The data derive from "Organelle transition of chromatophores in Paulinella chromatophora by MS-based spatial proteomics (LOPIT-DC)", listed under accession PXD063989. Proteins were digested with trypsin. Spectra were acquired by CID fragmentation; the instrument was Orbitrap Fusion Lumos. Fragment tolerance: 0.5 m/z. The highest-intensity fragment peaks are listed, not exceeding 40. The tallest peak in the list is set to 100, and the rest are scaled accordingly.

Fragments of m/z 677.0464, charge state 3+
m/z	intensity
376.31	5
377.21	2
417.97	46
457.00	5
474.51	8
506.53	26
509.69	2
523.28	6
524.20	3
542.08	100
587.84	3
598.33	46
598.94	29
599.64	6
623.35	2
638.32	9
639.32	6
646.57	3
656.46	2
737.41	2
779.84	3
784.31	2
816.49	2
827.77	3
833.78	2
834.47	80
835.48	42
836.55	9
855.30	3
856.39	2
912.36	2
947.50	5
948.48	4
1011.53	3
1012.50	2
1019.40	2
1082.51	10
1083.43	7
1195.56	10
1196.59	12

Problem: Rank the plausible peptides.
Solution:
  TQQNALQAGVALPVDFK(tmt) [0.99]

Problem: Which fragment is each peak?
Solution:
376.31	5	y1
377.21	2	unknown
417.97	46	y5^2+
457.00	5	unknown
474.51	8	y6^2+
506.53	26	b10^2+
509.69	2	y7^2+
523.28	6	y2
524.20	3	unknown
542.08	100	b11^2+
587.84	3	y9^2+
598.33	46	b12^2+
598.94	29	unknown
599.64	6	unknown
623.35	2	y10^2+
638.32	9	y3
639.32	6	unknown
646.57	3	unknown
656.46	2	unknown
737.41	2	y4
779.84	3	unknown
784.31	2	b7
816.49	2	y5-H2O
827.77	3	unknown
833.78	2	unknown
834.47	80	y5
835.48	42	y5 M+1
836.55	9	unknown
855.30	3	b8
856.39	2	unknown
912.36	2	b9
947.50	5	y6
948.48	4	y6 M+1
1011.53	3	b10
1012.50	2	b10 M+1
1019.40	2	unknown
1082.51	10	b11
1083.43	7	b11 M+1
1195.56	10	b12
1196.59	12	unknown

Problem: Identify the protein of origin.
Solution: NAD(P)H-quinone oxidoreductase subunit K, organellar chromatophore (ndhK, B1X4R2), residues 212 to 228.

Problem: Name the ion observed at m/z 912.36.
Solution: For m/z 912.36, the assignment is b9: the first 9 residues (TQQNALQAG), charge 1+.